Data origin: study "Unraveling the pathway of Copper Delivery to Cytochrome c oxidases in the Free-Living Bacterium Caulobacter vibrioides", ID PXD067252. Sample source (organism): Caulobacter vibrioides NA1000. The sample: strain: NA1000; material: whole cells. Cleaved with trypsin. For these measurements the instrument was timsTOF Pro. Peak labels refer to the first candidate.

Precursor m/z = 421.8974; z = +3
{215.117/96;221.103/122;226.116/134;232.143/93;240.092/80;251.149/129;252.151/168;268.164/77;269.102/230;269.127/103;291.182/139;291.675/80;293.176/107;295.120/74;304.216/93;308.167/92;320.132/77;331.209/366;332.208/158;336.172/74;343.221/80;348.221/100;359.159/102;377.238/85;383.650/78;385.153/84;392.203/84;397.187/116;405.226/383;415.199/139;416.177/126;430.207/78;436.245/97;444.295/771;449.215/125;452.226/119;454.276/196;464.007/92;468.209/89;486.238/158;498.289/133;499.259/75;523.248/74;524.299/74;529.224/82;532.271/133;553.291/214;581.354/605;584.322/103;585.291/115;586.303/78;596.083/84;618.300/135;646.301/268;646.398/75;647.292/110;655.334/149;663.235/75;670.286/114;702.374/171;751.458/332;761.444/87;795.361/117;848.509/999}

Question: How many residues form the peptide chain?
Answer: Residues: 11.

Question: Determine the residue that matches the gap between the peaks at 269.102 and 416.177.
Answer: The difference is 147.075, which corresponds to phenylalanine (F), residue mass 147.068.

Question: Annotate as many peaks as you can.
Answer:
- y2 +GR, 232.143
- y3 +V, 331.209
- y4 +L, 444.295
- y5 +H, 581.354
- y5²⁺, 291.182
- y7 +GL, 751.458
- y8 +P, 848.509
- y9²⁺ +F, 498.289
- b2 +MH, 269.102
- b3 +F, 416.177
- y2-NH3, 215.117
- int PGL, 268.164
- int PGLH, 405.226

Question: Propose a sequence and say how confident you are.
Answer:
1) MHFPGLHLVGR | 99%

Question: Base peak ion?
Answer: m/z 848.509 is y8: the last 8 residues (PGLHLVGR), charge 1+.